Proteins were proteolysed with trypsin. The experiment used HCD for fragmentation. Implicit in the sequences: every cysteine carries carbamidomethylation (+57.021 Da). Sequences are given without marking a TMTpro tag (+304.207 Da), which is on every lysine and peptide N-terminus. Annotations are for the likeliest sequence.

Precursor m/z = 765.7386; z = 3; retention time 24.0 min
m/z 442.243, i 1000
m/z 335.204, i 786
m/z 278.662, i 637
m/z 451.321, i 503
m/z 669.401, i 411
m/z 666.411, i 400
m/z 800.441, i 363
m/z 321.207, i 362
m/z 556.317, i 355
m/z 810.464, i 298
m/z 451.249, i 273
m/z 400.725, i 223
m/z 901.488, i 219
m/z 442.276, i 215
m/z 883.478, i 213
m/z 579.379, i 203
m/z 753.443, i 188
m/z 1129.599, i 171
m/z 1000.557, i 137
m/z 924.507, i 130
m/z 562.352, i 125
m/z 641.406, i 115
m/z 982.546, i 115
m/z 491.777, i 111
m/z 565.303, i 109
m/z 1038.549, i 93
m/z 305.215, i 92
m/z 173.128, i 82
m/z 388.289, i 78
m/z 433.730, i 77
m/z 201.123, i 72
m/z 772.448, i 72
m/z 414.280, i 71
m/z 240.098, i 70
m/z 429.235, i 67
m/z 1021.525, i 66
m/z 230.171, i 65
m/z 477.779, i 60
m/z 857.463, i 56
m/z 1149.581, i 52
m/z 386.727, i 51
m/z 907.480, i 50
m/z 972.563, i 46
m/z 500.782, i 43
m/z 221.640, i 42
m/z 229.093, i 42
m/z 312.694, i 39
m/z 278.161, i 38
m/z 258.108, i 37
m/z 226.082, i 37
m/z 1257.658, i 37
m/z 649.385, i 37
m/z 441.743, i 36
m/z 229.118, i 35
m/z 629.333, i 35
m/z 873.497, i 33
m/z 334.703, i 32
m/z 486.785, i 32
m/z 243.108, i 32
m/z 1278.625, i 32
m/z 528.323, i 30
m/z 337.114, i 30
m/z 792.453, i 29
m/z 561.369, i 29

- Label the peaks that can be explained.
  451.321: y1+
579.379: y2+
666.411: y3+
753.443: y4+
810.464: y5+
924.507: y6+
1038.549: y7+
442.276: b1+
221.640: b1++
556.317: b2+
278.662: b2++
669.401: b3+
335.204: b3++
800.441: b4+
400.725: b4++
901.488: b5+
451.249: b5++
1000.557: b6+
500.782: b6++
1129.599: b7+
565.303: b7++
1257.658: b8+
629.333: b8++
561.369: y2-H2O+
562.352: y2-NH3+
649.385: y3-NH3+
792.453: y5-H2O+
907.480: y6-NH3+
1021.525: y7-NH3+
1149.581: y8-NH3+
1278.625: y9-NH3+
883.478: b5-H2O+
442.243: b5-H2O++
982.546: b6-H2O+
491.777: b6-H2O++
414.280: a1+
528.323: a2+
641.406: a3+
772.448: a4+
873.497: a5+
972.563: a6+
173.128: internal TV-CO
201.123: internal TV
229.093: internal NN
229.118: internal VE
240.098: internal EQ-H2O
243.108: internal QN
258.108: internal EQ
305.215: cleaved tag

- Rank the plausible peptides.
  HNLMTVEQNNGSSQK - 99%

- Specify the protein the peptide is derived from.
  Serine/threonine-protein kinase PRP4 homolog (PRP4K, Q13523), residues 611 to 625.

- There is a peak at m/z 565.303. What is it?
  At m/z 565.303: b7++, corresponding to the first 7 residues (HNLMTVE), charge 2+.

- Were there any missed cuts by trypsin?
  No site was missed.